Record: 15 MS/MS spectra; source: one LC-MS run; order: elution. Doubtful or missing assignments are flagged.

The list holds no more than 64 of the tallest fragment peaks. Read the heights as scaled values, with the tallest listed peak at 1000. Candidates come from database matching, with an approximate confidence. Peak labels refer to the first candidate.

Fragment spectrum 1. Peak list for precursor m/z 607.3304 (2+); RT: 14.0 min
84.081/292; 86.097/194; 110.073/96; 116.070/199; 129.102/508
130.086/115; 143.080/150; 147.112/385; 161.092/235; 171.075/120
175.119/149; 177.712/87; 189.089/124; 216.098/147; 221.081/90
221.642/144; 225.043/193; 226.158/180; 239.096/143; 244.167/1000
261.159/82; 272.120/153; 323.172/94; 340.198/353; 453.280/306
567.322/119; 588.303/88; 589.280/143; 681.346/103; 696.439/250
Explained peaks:
147.112: y1 +K
244.167: y2 +P
696.439: y6
189.089: b2 +ST
129.102: y1-H2O
130.086: y1-NH3
171.075: b2-H2O
272.120: b3-H2O
161.092: a2
216.098: int. TN
340.198: int. PNK
453.280: int. PNKL
84.081: K-NH3 immonium
86.097: L/I immonium
Candidate peptides:
1. STTNNPNKLPK, probability 90%

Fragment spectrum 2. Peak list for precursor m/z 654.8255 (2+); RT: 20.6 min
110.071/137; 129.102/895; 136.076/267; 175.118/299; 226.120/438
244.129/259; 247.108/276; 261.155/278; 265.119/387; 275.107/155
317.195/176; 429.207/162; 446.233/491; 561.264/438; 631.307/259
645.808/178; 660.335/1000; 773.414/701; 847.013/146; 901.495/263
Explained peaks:
175.118: y1 +R
317.195: y3 +AA
446.233: y4 +E
561.264: y5 +D
660.335: y6 +V
773.414: y7 +L
901.495: y8 +K
429.207: y4-NH3
275.107: b2-H2O
631.307: b5-H2O
265.119: a2
645.808: precursor-H2O^2
244.129: int. DK
136.076: Y immonium
Candidate peptides:
1. EYDKLVDEAAR, probability 99%

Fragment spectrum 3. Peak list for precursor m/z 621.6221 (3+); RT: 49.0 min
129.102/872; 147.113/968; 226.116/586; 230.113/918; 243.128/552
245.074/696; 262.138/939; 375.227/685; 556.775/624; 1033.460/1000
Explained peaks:
147.113: y1 +K
262.138: y2 +D
375.227: y3 +L
1033.460: y9
230.113: b2 +TQ
129.102: y1-H2O
245.074: int. DE
Candidate peptides:
1. TQDELDKEAEEAELDK, probability 90%

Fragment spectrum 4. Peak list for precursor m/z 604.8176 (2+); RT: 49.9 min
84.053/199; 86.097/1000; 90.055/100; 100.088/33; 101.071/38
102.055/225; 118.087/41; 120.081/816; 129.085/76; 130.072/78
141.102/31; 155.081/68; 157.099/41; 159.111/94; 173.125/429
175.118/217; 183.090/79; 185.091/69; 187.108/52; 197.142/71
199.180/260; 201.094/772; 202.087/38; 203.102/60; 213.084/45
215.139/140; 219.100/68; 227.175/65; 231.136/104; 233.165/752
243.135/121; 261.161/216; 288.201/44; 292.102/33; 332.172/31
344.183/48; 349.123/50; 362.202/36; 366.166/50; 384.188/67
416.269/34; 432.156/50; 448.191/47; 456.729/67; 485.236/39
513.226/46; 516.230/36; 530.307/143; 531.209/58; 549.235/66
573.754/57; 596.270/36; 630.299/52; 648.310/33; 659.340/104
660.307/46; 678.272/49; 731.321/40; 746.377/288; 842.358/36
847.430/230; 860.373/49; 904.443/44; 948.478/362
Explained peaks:
175.118: y1 +R
288.201: y2 +L
416.269: y3 +Q
530.307: y4 +N
659.340: y5 +E
746.377: y6 +S
847.430: y7 +T
948.478: y8 +T
261.161: b2 +FL
362.202: b3 +T
233.165: a2
185.091: int. TT-H2O
203.102: int. TT
215.139: int. LT
485.236: int. ENQL
86.097: L/I immonium
101.071: Q immonium
102.055: E immonium
120.081: F immonium
Candidate peptides:
1. FLTTSENQLR, probability 99%

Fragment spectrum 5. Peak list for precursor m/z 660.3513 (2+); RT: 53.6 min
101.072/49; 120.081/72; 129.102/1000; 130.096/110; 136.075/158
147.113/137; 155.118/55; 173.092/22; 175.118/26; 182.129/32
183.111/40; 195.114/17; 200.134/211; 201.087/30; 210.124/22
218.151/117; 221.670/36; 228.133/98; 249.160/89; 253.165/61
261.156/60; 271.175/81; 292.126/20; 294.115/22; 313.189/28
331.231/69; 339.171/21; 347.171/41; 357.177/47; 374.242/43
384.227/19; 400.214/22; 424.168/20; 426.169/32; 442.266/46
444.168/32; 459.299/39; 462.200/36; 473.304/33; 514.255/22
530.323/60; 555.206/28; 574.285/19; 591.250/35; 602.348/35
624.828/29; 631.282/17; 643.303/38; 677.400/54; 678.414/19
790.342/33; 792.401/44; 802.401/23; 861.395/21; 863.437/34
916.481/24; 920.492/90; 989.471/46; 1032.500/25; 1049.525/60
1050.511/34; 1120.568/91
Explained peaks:
147.113: y1 +K
218.151: y2 +A
331.231: y3 +L
459.299: y4 +Q
530.323: y5 +A
677.400: y6 +F
920.492: y9 +GAD
1049.525: y10 +E
1120.568: y11 +A
624.828: y12^2 +K
271.175: b3 +AKA
400.214: b4 +E
643.303: b7 +GAD
861.395: b9 +FA
989.471: b10 +Q
129.102: y1-H2O
442.266: y4-NH3
1032.500: y10-NH3
182.129: b2-H2O
183.111: b2-NH3
253.165: b3-H2O
313.189: int. AQL
347.171: int. FAQ
462.200: int. DFAQ
101.072: Q immonium
120.081: F immonium
Candidate peptides:
1. AKAEGADFAQLAK, probability 99%

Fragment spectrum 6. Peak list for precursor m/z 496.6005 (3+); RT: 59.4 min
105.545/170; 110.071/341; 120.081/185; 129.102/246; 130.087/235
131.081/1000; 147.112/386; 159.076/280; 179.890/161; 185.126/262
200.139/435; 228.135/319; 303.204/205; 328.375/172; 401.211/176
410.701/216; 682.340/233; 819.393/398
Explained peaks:
147.112: y1 +K
303.204: y3 +GV
682.340: y6 +YTD
819.393: y7 +H
159.076: b2 +SA
129.102: y1-H2O
130.087: y1-NH3
401.211: y4-NH3
131.081: a2
185.126: int. IA
200.139: int. NI-CO
228.135: int. NI
110.071: H immonium
Candidate peptides:
1. SANIALVHYTDGVK, probability 90%

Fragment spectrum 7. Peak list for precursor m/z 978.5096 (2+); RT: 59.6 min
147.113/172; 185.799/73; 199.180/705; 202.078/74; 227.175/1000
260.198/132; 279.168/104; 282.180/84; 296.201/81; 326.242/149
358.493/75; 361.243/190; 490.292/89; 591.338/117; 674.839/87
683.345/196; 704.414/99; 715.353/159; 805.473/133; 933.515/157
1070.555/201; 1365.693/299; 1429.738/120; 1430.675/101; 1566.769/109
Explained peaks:
147.113: y1 +K
260.198: y2 +L
361.243: y3 +T
490.292: y4 +E
591.338: y5 +T
704.414: y6 +L
805.473: y7 +T
933.515: y8 +Q
715.353: y12^2
227.175: b2 +IL
326.242: b3 +V
1365.693: b12
683.345: b12^2
1566.769: y14-CH4SO
674.839: b12-NH3^2
199.180: a2
Candidate peptides:
1. ILVSNPDM[Oxidation]HQTLTETLK, probability 99%

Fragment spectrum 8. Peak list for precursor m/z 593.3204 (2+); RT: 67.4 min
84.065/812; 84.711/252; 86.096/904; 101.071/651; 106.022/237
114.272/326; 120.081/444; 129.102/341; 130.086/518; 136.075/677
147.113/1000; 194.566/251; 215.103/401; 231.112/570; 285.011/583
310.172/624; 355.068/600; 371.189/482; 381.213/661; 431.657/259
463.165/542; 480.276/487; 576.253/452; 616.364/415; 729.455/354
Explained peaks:
147.113: y1 +K
310.172: y2 +Y
381.213: y3 +A
480.276: y4 +V
129.102: y1-H2O
130.086: y1-NH3
463.165: b4-NH3
576.253: b5-NH3
101.071: a1
86.096: L/I immonium
120.081: F immonium
136.075: Y immonium
Candidate peptides:
1. QFGM[Oxidation]LIVAYK, probability 90%

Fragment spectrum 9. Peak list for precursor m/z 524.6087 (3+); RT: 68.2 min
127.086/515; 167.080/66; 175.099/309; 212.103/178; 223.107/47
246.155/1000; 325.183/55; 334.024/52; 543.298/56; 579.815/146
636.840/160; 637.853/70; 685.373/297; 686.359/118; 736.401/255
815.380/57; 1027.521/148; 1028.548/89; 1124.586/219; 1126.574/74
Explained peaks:
246.155: y2 +AR
685.373: y6
579.815: y10^2
636.840: y11^2 +N
212.103: int. PN
Candidate peptides:
1. AMPNLNVFRPADAR, probability 90%

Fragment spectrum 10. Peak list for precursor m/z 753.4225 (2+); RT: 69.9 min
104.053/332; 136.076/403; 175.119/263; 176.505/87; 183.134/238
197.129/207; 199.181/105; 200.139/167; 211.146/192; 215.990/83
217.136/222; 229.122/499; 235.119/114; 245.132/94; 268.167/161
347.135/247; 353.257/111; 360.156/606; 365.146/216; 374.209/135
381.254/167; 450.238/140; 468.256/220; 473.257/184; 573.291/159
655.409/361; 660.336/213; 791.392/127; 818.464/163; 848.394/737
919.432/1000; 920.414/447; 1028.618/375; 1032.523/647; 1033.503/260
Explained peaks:
655.409: y6
818.464: y7 +Y
1028.618: y9 +PI
365.146: b3 +YSN
347.135: b3-H2O
136.076: Y immonium
Candidate peptides:
1. YSNIPIYPVIAQK, probability 90%

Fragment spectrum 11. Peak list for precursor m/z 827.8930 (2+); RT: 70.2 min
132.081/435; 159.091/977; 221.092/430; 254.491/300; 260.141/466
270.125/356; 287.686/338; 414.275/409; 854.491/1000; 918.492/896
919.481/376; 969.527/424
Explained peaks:
918.492: y8
221.092: b2 +YG
414.275: y4-CH4SO
969.527: y9-CH4SO
159.091: W immonium
Candidate peptides:
1. YGTWNDPTELAM[Oxidation]LK, probability 60%

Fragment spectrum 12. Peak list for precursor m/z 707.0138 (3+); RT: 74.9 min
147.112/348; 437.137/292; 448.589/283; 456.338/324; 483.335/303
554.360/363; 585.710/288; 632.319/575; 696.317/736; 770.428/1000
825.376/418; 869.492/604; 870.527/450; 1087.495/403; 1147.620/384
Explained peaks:
147.112: y1 +K
696.317: y6
825.376: y7 +E
483.335: b5
554.360: b6 +A
770.428: b8 +TD
869.492: b9 +V
1147.620: b11 +YD
632.319: y6-CH4SO
Candidate peptides:
1. KAGILATDVYDFESSM[Oxidation]DIK, probability 90%

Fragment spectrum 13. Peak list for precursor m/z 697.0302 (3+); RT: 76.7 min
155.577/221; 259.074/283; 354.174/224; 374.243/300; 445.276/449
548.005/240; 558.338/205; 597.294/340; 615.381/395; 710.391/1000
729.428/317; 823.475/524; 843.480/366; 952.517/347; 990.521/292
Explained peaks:
374.243: y3 +NLK
445.276: y4 +A
615.381: y6 +GL
729.428: y7 +N
843.480: y8 +N
990.521: y9 +F
597.294: b6
710.391: b7 +L
823.475: b8 +I
952.517: b9 +E
354.174: b4-NH3
Candidate peptides:
1. KGANPELIEM[Oxidation]FNNGLANLK, probability 99%

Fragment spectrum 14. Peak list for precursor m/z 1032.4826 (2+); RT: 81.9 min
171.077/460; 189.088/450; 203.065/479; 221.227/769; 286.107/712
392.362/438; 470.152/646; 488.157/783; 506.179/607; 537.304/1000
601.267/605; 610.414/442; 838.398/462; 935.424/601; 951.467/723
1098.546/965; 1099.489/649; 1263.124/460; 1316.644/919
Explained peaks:
537.304: y4
1098.546: y9
1316.644: y11 +AF
189.088: b2 +TS
506.179: b5 +DSD
171.077: b2-H2O
286.107: b3-H2O
488.157: b5-H2O
203.065: int. SD
Candidate peptides:
1. TSDSDLEAFFNSNVNYIK, probability 90%

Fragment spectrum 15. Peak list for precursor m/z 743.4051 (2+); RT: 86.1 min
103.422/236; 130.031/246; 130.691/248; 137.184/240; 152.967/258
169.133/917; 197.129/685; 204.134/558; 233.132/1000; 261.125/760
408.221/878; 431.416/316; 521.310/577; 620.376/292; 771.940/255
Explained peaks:
204.134: y2 +GK
408.221: y4 +GF
521.310: y5 +I
620.376: y6 +V
261.125: b2 +M[Oxidation]L
197.129: b2-CH4SO
233.132: a2
Candidate peptides:
1. M[Oxidation]LTYDLIVIGFGK, probability 90%

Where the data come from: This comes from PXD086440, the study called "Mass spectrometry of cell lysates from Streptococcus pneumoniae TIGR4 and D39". Species in the dataset: Streptococcus pneumoniae TIGR4 and Streptococcus pneumoniae D39. Sample details: strain: TIGR4; genotype: wild type; material: cell lysate; extract: size-exclusion fractions 4-5, >10 kDa, SDS-PAGE band. Enzyme: trypsin. Acquisition instrument: Q Exactive HF.